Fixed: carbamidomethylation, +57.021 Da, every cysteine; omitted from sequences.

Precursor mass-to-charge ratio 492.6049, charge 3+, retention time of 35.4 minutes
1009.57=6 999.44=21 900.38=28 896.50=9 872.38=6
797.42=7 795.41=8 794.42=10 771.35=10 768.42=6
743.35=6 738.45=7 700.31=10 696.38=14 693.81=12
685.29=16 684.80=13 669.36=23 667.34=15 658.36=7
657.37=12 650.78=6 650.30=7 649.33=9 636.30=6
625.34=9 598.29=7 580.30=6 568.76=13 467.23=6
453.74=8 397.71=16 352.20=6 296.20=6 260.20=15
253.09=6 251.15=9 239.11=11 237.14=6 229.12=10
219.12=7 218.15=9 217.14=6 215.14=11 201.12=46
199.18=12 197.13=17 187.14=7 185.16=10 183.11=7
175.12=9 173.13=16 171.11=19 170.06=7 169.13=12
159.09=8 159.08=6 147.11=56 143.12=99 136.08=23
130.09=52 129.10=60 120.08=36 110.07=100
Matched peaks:
147.11  y(1) +K
260.20  y(2) +I
625.34  y(5) +NNH
696.38  y(6) +A
896.50  y(8) +SL
1009.57  y(9) +L
229.12  b(2) +DL
467.23  b(4) +TH
580.30  b(5) +L
667.34  b(6) +S
129.10  y(1)-H2O
130.09  y(1)-NH3
649.33  b(6)-H2O
201.12  a(2)
352.20  internal LTH
110.07  imm(H)
Interpretation: DLTHLSLANNHIK - 99%
Chemical formula: C64H106N20O20; Theoretical neutral mass: 1474.7892 Da; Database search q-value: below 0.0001; Neutral mass: 1474.793 Da

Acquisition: Organisms in this study: Homo sapiens and Mus musculus. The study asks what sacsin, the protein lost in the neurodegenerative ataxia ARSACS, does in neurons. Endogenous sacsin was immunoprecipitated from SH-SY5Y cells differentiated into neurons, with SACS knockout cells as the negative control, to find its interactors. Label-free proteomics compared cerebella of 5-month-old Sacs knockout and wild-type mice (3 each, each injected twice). Sample details: strain: C57BL/6; material: cerebellum; genotype: wild type; extract: whole tissue lysate (8 M urea); method: Orbitrap Exploris 480. Protease for the digest: trypsin. Tandem mass spectra were obtained by HCD.